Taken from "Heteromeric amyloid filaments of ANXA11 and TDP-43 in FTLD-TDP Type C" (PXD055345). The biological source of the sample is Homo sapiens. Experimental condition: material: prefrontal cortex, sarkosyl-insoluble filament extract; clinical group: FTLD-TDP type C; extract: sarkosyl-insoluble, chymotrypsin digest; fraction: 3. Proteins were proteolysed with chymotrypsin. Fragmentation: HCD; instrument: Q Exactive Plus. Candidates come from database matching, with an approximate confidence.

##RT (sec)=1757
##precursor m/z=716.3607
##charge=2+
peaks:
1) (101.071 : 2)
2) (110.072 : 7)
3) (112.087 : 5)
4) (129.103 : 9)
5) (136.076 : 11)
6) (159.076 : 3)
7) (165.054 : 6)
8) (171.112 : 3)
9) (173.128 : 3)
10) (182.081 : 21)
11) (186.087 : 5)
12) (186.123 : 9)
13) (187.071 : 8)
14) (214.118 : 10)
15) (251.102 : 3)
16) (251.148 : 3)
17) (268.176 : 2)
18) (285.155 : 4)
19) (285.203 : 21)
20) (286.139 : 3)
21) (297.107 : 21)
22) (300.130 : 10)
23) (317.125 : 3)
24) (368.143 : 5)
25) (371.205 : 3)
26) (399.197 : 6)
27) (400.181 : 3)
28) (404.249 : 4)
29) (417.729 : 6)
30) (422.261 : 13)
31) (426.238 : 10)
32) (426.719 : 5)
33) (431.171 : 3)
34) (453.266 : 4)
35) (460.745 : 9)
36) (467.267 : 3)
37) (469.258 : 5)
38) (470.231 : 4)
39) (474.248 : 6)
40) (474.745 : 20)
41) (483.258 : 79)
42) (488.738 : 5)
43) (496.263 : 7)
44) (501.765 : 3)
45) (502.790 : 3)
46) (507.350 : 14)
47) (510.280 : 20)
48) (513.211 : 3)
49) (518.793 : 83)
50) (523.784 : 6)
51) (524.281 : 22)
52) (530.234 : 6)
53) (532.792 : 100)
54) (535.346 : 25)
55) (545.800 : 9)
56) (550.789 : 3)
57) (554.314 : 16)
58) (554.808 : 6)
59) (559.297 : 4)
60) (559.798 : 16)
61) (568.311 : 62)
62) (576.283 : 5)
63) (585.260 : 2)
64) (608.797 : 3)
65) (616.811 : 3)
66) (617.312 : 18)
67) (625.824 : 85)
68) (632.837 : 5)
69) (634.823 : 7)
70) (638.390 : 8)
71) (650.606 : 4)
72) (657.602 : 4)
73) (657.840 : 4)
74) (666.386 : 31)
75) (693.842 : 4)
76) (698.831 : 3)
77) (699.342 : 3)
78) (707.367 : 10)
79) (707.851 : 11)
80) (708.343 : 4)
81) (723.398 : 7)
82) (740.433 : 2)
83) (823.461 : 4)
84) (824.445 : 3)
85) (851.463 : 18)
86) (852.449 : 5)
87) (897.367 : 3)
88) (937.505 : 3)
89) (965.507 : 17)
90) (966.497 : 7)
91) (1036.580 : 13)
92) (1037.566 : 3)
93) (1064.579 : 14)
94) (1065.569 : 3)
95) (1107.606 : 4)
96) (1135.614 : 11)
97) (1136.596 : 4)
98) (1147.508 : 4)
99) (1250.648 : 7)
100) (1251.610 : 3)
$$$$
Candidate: RKHIMGQNVADY
Estimated confidence: 99%
PTMs: none | Molecular formula: C61H98N20O18S | Calculated monoisotopic mass: 1430.7089 Da | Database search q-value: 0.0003 | Protein's organism: Homo sapiens | Observed mass: 1430.707 Da | Specificity: one end was not made by the enzyme
Annotated peaks: 101.071 (imm Q) | 110.072 (imm H) | 112.087 (imm R-NH3) | 136.076 (imm Y) | 159.076 (int(AD-CO)) | 171.112 (int(VA)) | 182.081 (y1) | 186.087 (int(GQ)) | 186.123 (int(NV-CO)) | 187.071 (int(AD)) | 214.118 (int(NV)) | 251.148 (int(HI)) | 268.176 (b2-NH3) | 285.155 (int(NVA)) | 285.203 (b2) | 286.139 (int(VAD)) | 297.107 (y2) | 300.130 (int(GQN)) | 317.125 (int(MGQ)) | 368.143 (y3) | 399.197 (int(GQNV)) | 400.181 (int(NVAD)) | 404.249 (b3-H2O) | 422.261 (b3) | 426.238 (b7++) | 431.171 (int(MGQN)) | 474.248 (b8-H2O++) | 474.745 (b8-NH3++) | 483.258 (b8++) | 507.350 (a4) | 523.784 (b9-H2O++) | 524.281 (b9-NH3++) | 532.792 (b9++) | 535.346 (b4) | 559.798 (b10-NH3++) | 568.311 (b10++) | 617.312 (b11-NH3++) | 625.824 (b11++) | 638.390 (a5) | 666.386 (b5) | 707.851 (prec-NH3++) | 851.463 (b7) | 965.507 (b8) | 1036.580 (a9) | 1064.579 (b9) | 1135.614 (b10) | 1147.508 (y10) | 1250.648 (b11)